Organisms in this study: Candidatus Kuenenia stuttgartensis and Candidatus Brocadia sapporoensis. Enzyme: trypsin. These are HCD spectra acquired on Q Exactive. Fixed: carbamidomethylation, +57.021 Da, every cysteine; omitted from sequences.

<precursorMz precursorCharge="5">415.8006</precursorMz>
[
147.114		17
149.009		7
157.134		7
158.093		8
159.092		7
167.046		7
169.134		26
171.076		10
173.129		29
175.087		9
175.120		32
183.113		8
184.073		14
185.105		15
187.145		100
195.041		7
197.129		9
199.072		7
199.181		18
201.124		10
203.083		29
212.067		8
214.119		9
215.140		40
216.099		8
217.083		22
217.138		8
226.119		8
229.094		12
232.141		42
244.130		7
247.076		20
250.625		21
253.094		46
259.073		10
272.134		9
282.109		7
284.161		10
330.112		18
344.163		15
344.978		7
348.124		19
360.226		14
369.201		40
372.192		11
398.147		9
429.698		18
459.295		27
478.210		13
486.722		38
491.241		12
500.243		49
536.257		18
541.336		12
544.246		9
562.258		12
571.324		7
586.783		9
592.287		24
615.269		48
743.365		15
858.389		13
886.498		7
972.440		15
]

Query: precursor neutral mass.
In daltons, 2073.967, from (m/z − 1.00728) × 5.

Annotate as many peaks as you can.
175.120 (y1 +R), 232.141 (y2 +G), 369.201 (y3 +H), 185.105 (y3++), 500.243 (y4 +M), 250.625 (y4++), 615.269 (y5 +D), 743.365 (y6 +K), 858.389 (y7 +D), 429.698 (y7++), 972.440 (y8 +N), 486.722 (y8++), 536.257 (y9++ +V), 586.783 (y10++ +T), 215.140 (b2 +TL), 562.258 (b5 +MDT), 158.093 (y1-NH3), 478.210 (y8-NH3++), 197.129 (b2-H2O), 544.246 (b5-H2O), 187.145 (a2), 173.129 (int(TV-CO)), 183.113 (int(TV-H2O)), 199.072 (int(DT-H2O)), 201.124 (int(TV)), 214.119 (int(VN)), 216.099 (int(NT)), 217.083 (int(DT)), 229.094 (int(NN)), 244.130 (int(DK)), 247.076 (int(MD)), 330.112 (int(MDT-H2O)), 348.124 (int(MDT))

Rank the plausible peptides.
- TLMDTINNTVNDKDMHGR (99%)

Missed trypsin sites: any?
The sequence shows 1: after K13.

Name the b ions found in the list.
b2 and b5.